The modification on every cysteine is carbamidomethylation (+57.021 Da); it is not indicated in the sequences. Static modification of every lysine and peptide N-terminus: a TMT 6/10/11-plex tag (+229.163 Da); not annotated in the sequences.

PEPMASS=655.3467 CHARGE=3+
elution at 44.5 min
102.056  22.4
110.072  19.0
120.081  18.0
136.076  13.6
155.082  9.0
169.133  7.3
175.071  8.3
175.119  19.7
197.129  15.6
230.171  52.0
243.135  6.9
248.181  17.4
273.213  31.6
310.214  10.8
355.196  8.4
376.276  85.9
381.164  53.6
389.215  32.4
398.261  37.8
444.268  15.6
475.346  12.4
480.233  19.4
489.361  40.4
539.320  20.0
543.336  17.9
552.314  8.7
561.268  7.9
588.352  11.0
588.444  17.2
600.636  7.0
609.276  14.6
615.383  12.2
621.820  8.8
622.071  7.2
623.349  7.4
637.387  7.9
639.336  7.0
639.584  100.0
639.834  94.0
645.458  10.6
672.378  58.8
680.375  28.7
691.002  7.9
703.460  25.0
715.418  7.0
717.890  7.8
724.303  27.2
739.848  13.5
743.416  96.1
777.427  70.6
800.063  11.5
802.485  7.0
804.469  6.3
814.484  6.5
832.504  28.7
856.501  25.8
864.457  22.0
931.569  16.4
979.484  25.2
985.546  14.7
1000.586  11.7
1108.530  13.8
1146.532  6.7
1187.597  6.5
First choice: VDVEALEN[Deamidated]SPGATYIR (very high, 99%)
Modified residues: deamidation on N8 | Chemical formula: C83[13C]4H139N20[15N]O30 | Cleavages seen: 12 of 15 | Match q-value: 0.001 | Residues the ladder does not order: V1-D2, T13-I15
Annotation:
102.056  imm. E
136.076  imm. Y
175.119  y1
230.171  tag ion
389.215  y7 2+
444.268  b2
543.336  b3
552.314  y4
623.349  y5
672.378  b4
680.375  y6
715.418  a5
743.416  b5
777.427  y7
856.501  b6
864.457  y8
979.484  y9
985.546  b7
1108.530  y10
1187.597  b9

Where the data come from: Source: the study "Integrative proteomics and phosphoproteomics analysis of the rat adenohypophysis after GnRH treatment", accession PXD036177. Source organism: Rattus norvegicus. Proteolysis: trypsin. Spectra were acquired by HCD fragmentation; the instrument was Q Exactive HF.